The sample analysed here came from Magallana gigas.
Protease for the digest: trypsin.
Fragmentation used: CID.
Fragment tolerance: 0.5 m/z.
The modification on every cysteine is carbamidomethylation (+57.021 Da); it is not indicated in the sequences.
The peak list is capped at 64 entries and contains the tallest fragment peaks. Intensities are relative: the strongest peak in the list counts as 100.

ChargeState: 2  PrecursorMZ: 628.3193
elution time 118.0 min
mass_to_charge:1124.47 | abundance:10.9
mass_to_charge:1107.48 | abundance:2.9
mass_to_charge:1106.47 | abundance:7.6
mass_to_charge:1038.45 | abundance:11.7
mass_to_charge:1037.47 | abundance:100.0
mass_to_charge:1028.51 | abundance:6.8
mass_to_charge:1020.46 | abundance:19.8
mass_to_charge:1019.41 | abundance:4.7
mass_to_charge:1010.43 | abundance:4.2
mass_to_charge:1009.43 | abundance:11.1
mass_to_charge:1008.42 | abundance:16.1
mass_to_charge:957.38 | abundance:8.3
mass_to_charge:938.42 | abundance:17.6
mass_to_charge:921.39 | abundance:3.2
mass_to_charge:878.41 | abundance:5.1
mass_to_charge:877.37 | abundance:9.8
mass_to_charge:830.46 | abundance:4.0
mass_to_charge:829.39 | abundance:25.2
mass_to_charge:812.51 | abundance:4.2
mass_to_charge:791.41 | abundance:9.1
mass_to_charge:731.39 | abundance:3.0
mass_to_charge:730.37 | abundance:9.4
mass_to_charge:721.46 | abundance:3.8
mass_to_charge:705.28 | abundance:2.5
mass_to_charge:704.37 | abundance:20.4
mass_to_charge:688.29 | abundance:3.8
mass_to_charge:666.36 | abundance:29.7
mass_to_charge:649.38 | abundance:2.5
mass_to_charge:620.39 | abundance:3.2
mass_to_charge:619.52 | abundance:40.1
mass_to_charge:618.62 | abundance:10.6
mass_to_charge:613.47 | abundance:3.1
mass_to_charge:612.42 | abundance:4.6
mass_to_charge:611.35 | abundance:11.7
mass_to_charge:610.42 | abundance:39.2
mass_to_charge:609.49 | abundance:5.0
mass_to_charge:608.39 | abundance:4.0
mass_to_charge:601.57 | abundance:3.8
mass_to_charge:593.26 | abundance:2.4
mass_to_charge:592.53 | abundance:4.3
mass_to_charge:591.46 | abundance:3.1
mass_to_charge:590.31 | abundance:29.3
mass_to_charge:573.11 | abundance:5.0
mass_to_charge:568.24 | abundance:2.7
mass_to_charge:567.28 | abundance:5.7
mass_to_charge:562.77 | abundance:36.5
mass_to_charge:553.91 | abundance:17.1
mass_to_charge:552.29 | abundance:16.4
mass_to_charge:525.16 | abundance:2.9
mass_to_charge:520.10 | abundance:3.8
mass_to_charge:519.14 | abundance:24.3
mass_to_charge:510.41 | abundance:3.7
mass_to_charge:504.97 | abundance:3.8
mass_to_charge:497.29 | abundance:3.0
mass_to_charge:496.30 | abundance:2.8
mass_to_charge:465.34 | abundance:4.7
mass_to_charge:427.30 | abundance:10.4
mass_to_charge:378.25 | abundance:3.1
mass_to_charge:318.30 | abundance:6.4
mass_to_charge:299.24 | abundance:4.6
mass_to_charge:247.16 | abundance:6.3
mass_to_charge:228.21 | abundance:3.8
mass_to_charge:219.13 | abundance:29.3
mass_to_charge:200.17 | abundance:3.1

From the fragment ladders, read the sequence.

For precursor m/z 628.3193 and charge 2+: neutral mass 1254.624 Da.

y ladder as read from the C-terminus, with water plus a proton (19.018) as the base:
y2 219.13: +200.11 = a gap that may be A + E, or L/I + S, or T + V (this step gives no order)
y3 318.30: +99.17 = V
y4 465.34: +147.04 = F
y5 552.29: +86.95 = S
y6 666.36: +114.07 = N
y7 829.39: +163.03 = Y
y8 957.38: +127.99 = K/Q
y9 1028.51: +71.13 = A
Remaining mass between the last y ion and MH+: 227.12 = a gap that may be A + R, or K/Q + V, or L/I + N (this step gives no order)

Starting from a proton (1.007), the b series reads from the N-terminus:
b2 228.21: +227.20 = a gap that may be A + R, or K/Q + V, or L/I + N (this step gives no order)
b3 299.24: +71.03 = A
b4 427.30: +128.06 = K/Q
b5 590.31: +163.01 = Y
b6 704.37: +114.06 = N
b7 791.41: +87.04 = S
b8 938.42: +147.01 = F
b9 1037.47: +99.05 = V
b10 1124.47: +87.00 = S
Delta (MH+ - H2O - last b): 113.15 = L/I

From these steps alone: <gap 227.20>A(K/Q)YNSFVSL. Leu and Ile weigh the same, so both are written L.

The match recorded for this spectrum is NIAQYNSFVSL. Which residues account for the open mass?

Gap 227.20 -> NI (227.127)
Calculated mass 1254.624 Da; observed 1254.624 Da.

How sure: almost certain, 99%
Identified fragments:
200.17: a2
219.13: y2
228.21: b2
299.24: b3
318.30: y3
427.30: b4
465.34: y4
552.29: y5
590.31: b5
591.46: b5+i
619.52: parent-H2O²⁺
649.38: y6-NH3
666.36: y6
704.37: b6
705.28: b6+i
791.41: b7
829.39: y7
830.46: y7+i
921.39: b8-NH3
938.42: b8
957.38: y8
1019.41: b9-H2O
1020.46: b9-NH3
1028.51: y9
1037.47: b9
1038.45: b9+i
1106.47: b10-H2O
1124.47: b10